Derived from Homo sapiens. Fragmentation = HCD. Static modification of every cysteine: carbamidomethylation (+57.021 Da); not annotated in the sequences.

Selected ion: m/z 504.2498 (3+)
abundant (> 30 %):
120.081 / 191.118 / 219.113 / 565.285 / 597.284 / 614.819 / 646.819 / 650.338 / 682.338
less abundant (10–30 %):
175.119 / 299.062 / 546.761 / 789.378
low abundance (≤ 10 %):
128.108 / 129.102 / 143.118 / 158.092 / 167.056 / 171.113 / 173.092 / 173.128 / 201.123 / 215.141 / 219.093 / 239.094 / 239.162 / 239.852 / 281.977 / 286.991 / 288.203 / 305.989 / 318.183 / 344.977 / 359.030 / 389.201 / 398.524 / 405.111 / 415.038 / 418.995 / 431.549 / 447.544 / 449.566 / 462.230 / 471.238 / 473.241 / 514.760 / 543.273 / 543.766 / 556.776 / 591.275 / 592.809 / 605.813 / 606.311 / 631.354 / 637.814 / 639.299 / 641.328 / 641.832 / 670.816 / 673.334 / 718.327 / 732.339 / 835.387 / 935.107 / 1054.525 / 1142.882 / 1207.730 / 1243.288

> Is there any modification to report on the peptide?
Yes, this peptide has oxidation on M5.

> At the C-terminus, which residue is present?
R, arginine.

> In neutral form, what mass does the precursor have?
1509.728 Da = 3 × (m/z − 1.00728).

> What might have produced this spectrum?
FAVTM(ox)RPTEASER
Match confidence: very strong, 99%

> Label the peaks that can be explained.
{"120.081": "Imm-F", "143.118": "AV-CO internal", "158.092": "y1-NH3", "171.113": "AV internal", "173.128": "VT-CO internal", "175.119": "y1", "191.118": "a2", "201.123": "VT internal", "219.113": "b2", "318.183": "b3", "398.524": "y10+++", "431.549": "y11+++", "462.230": "y4", "473.241": "y8++", "514.760": "y9-CH4SO++", "546.761": "y9++", "565.285": "y10-CH4SO++", "591.275": "y5", "597.284": "y10++", "614.819": "y11-CH4SO++", "637.814": "y11-H2O++", "646.819": "y11++", "650.338": "y12-CH4SO++", "673.334": "y12-H2O++", "682.338": "y12++", "789.378": "y7"}